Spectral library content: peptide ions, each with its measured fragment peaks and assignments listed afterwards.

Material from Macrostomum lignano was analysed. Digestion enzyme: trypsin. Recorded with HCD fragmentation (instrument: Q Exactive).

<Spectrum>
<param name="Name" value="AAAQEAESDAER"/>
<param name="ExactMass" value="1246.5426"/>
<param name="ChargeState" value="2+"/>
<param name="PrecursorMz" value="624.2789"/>
<MZ>101.07 102.06 110.07 112.05 115.09 129.07 129.10 130.09 136.06 141.10 143.08 147.11 152.06 155.08 169.10 171.11 173.09 175.12 181.10 183.08 185.09 187.14 199.11 200.10 201.09 209.27 209.28 214.12 226.08 230.11 231.15 240.10 240.13 258.11 258.15 270.11 272.12 304.16 309.12 312.12 327.13 329.15 342.18 375.20 383.16 426.19 475.25 490.23 508.72 545.26 577.26 660.33 688.29 706.30 777.34 788.39 789.39 844.45 888.36 891.41 906.38 1017.41 1034.44 1105.47</MZ>
<ab>25 6 19 20 43 4 43 7 29 4 84 6 12 7 19 5 19 37 4 26 4 4 5 58 15 17 100 29 7 5 18 6 5 17 5 4 5 5 6 16 5 19 6 37 13 4 4 12 24 6 61 5 5 48 86 4 6 12 21 4 90 24 14 15</ab>
<ion>"imm Q" "imm E" "" "" "a2" "" "" "" "" "" "b2" "" "" "" "" "" "internal EA-CO" "y1" "" "internal EA-H2O" "" "" "" "internal AQ" "internal EA" "" "" "b3" "" "internal QE-CO" "" "internal QE-H2O" "" "internal QE" "" "" "" "y2" "" "" "" "internal AQE" "b4" "y3" "" "" "" "y4" "y9-H2O++" "" "y5" "" "y6-H2O" "y6" "y7" "" "" "" "y8-H2O" "" "y8" "y9-NH3" "y9" "y10"</ion>
</Spectrum>
Confidence: 99%

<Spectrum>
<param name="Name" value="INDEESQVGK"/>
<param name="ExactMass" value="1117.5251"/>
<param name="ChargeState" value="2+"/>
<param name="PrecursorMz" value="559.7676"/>
<MZ>101.07 102.06 110.07 115.02 120.08 129.07 129.10 130.09 133.04 136.08 141.10 143.12 147.11 160.04 169.10 169.17 175.12 176.02 178.05 183.11 186.12 197.16 200.14 204.13 210.03 211.11 216.10 226.15 228.13 230.08 242.19 245.08 248.16 249.16 270.18 274.10 283.18 303.20 305.18 327.13 340.19 343.16 345.14 374.12 385.21 414.23 447.23 460.24 488.16 518.29 544.24 548.28 647.34 662.32 677.81 678.31 733.36 776.38 831.36 848.38 891.40 947.45 988.42 1005.45</MZ>
<ab>5 4 15 3 15 3 24 10 6 9 10 100 13 8 2 4 7 3 26 12 5 11 5 19 12 7 8 3 10 6 45 4 3 3 4 2 3 11 3 4 2 4 4 5 4 3 3 2 3 11 5 3 10 5 5 5 13 6 3 38 13 10 5 10</ab>
<ion>"imm Q" "imm E" "" "" "" "" "y1-H2O" "y1-NH3" "" "" "" "" "y1" "" "" "" "" "" "" "" "y2-H2O" "" "a2" "y2" "" "b2-NH3" "" "" "b2" "" "" "" "" "" "" "" "" "y3" "" "internal ESQ-H2O" "" "b3" "internal ESQ" "internal DEE" "" "y4-NH3" "" "" "internal NDEE" "y5" "" "" "y6" "" "" "" "" "y7" "" "" "y8" "" "y9-NH3" "y9"</ion>
</Spectrum>
Confidence: 99%

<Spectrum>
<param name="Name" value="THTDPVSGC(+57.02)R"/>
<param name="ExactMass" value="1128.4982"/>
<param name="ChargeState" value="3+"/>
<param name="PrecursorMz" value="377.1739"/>
<MZ>101.07 102.06 110.07 112.05 112.09 115.09 116.07 120.08 126.09 129.07 129.10 129.14 130.09 131.08 133.04 136.08 143.12 145.06 147.11 154.09 158.09 159.08 167.08 169.10 169.13 172.10 175.12 185.09 195.09 197.13 208.68 212.14 239.11 240.13 244.17 258.15 272.17 287.21 305.09 311.17 315.20 318.12 329.18 335.15 354.14 364.13 386.22 392.17 409.23 437.18 446.78 453.26 455.19 460.79 462.18 472.78 479.20 483.26 483.30 511.32 534.23 537.83 546.84 552.24</MZ>
<ab>9 3 39 3 9 7 4 2 22 3 28 2 7 8 9 9 9 3 8 9 11 3 2 3 3 3 51 2 4 4 72 3 23 3 6 4 4 3 3 2 22 8 8 6 2 8 6 16 9 9 3 3 41 3 3 3 100 2 3 4 8 2 3 15</ab>
<ion>"" "" "imm H" "" "imm R-NH3" "" "" "" "" "" "" "" "" "" "imm C(cam)" "" "" "internal SG" "" "" "y1-NH3" "" "" "" "internal PV-CO" "" "y1" "" "" "internal PV" "" "" "b2" "" "" "" "" "" "internal SGC(+57.02)" "" "" "y2-NH3" "" "y2" "internal HTD" "" "" "y3" "" "b4-H2O" "" "" "b4" "" "y4-NH3" "" "y4" "" "" "" "b5-H2O" "" "" "b5"</ion>
</Spectrum>
Confidence: 99%

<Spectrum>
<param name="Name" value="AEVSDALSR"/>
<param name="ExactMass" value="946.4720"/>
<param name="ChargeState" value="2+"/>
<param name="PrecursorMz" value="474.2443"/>
<MZ>101.07 102.06 104.05 110.07 112.09 116.07 120.08 129.10 130.07 130.09 133.04 136.08 141.07 147.11 155.08 157.11 157.13 158.09 159.11 169.10 173.09 175.09 175.12 177.10 178.05 183.11 187.11 201.09 201.12 209.83 209.86 209.87 209.88 215.14 244.17 245.12 262.09 262.15 272.17 274.10 284.20 300.16 302.13 331.21 341.18 375.23 387.19 446.24 446.27 454.20 517.26 561.30 630.32 635.31 648.33 658.35 704.36 729.39 744.28 747.40 770.40 815.32 834.40 858.43</MZ>
<ab>1 24 5 13 2 2 5 9 2 2 6 8 2 5 16 2 2 5 7 1 80 2 30 2 2 2 6 100 7 3 28 16 4 5 4 8 2 13 9 6 2 5 2 2 2 9 2 2 43 1 11 22 2 2 90 5 5 3 3 61 2 2 5 5</ab>
<ion>"" "imm E" "" "" "imm R-NH3" "" "" "" "" "" "" "" "" "" "" "y1-H2O" "" "y1-NH3" "internal VS-CO" "internal VS-H2O" "a2" "" "y1" "" "" "internal LS-H2O" "internal VS" "b2" "internal LS" "" "" "" "" "" "" "y2-NH3" "" "y2" "" "internal SDA" "" "b3" "internal VSD" "" "" "y3" "b4" "" "y4" "" "" "y5" "y6-H2O" "" "y6" "" "" "y7-H2O" "" "y7" "" "" "" "y8-H2O"</ion>
</Spectrum>
Confidence: 99%

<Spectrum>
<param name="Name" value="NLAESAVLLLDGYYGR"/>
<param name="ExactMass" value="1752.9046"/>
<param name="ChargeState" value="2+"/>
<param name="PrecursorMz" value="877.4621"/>
<MZ>101.07 102.06 104.05 110.07 120.08 129.10 136.08 155.12 157.10 159.09 171.11 175.12 183.11 185.13 199.11 200.14 201.09 205.10 211.11 215.14 228.13 232.14 233.10 240.13 243.13 251.15 262.15 272.18 282.14 299.17 328.17 341.15 346.18 356.22 377.18 378.18 395.20 428.22 457.21 475.22 568.27 581.27 615.29 685.35 696.30 730.31 747.13 809.38 843.40 938.44 956.48 997.50 1051.48 1052.48 1069.57 1164.57 1165.57 1168.64 1239.67 1278.65 1326.71 1407.69 1455.75 1526.79</MZ>
<ab>21 15 34 19 37 27 36 12 32 17 19 28 17 14 11 84 14 56 11 15 92 11 75 12 40 10 96 16 12 38 11 14 21 14 12 10 11 12 11 17 10 51 100 11 19 34 12 15 48 10 45 10 28 38 61 16 24 35 13 21 29 12 21 16</ab>
<ion>"" "imm E" "" "" "" "" "imm Y" "" "" "" "internal AV" "y1" "" "internal LA" "" "a2" "internal AE" "" "b2-NH3" "" "b2" "y2" "" "" "" "" "" "" "b3-NH3" "b3" "" "" "" "" "" "y3-NH3" "y3" "b4" "" "" "b6-H2O" "" "y5" "b7" "" "y6" "" "" "y7" "" "y8" "" "" "" "y9" "" "" "y10" "y11" "" "y12" "" "y13" "y14"</ion>
</Spectrum>
Confidence: 99%